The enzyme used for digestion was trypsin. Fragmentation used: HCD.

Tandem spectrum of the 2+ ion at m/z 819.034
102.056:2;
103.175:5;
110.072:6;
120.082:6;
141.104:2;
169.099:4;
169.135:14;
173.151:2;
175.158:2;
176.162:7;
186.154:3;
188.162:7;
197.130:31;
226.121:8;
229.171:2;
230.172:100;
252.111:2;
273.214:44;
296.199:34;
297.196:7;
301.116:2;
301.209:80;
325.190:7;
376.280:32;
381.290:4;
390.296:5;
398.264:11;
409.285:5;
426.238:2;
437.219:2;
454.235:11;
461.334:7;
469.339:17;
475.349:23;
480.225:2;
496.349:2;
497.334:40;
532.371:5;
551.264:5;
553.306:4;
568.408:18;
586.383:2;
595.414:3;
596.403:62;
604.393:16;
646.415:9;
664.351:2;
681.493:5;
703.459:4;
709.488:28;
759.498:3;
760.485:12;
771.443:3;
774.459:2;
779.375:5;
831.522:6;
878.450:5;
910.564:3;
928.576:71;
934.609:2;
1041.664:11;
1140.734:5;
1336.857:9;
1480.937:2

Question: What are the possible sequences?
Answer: [TMT6plex]-APVVIPAGVEVK[TMT6plex]
Confidence: 99%

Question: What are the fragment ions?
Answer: 102.06: imm(E); 141.10: int. PA-CO; 169.10: int. PA; 169.14: int. PV-CO; 197.13: int. PV; 226.12: int. PAG; 230.17: cleaved tag; 273.21: a1+; 296.20: int. PVV; 301.21: b1+; 325.19: int. PAGV; 376.28: y1+; 398.26: b2+; 409.29: int. PVVI; 454.24: int. PAGVE; 469.34: a3+; 475.35: y2+; 497.33: b3+; 553.31: int. PAGVEV; 568.41: a4+; 586.38: y3-H2O+; 596.40: b4+; 604.39: y3+; 681.49: a5+; 703.46: y4+; 709.49: b5+; 760.49: y5+; 831.52: y6+; 910.56: y7-H2O+; 928.58: y7+; 934.61: b8+; 1041.66: y8+; 1140.73: y9+; 1336.86: y11+

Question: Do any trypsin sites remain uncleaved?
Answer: Count: 0.

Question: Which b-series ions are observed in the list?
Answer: b1, b2, b3, b4, b5 and b8.